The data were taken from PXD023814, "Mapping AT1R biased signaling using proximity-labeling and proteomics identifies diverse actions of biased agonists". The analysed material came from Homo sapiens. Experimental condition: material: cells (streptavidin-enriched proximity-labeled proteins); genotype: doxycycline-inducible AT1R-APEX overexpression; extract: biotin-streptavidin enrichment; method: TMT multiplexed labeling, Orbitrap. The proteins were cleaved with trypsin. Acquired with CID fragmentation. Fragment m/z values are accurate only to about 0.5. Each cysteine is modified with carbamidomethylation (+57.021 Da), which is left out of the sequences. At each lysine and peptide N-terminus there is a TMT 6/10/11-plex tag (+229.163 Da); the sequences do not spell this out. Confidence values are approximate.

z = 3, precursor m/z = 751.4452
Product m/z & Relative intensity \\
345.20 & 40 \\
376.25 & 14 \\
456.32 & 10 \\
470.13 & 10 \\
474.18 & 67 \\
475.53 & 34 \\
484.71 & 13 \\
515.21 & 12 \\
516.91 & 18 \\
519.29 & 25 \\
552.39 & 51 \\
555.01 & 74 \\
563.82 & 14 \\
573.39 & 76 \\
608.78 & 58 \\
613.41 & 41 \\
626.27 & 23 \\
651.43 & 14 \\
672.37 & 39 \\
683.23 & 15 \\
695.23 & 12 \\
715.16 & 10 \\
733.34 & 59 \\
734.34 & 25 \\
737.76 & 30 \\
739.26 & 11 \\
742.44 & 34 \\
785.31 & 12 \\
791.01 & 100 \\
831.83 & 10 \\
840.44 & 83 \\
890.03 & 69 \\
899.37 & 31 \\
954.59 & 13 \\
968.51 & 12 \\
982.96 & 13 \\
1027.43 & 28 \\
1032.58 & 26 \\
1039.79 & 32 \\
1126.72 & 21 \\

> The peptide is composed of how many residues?
A total of 20 residues.

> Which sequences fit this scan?
ALTPAATLSAVQNLVVEGLR [very high, 99%]

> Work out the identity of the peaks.
345.20 [y3+]; 456.32 [y4-H2O+]; 474.18 [y4+]; 515.21 [b3+]; 555.01 [b10-H2O++ or y10-H2O++]; 563.82 [y10++ or b10++]; 573.39 [y5+]; 613.41 [b11++]; 672.37 [y6+]; 683.23 [b5+]; 785.31 [y7+ or y15++]; 791.01 [b14++]; 840.44 [b15++]; 890.03 [b16++]; 899.37 [y8+]; 954.59 [b17++]; 968.51 [b8+]; 982.96 [b18++]; 1027.43 [y9+]; 1039.79 [b19++]; 1126.72 [y10+ or b10+]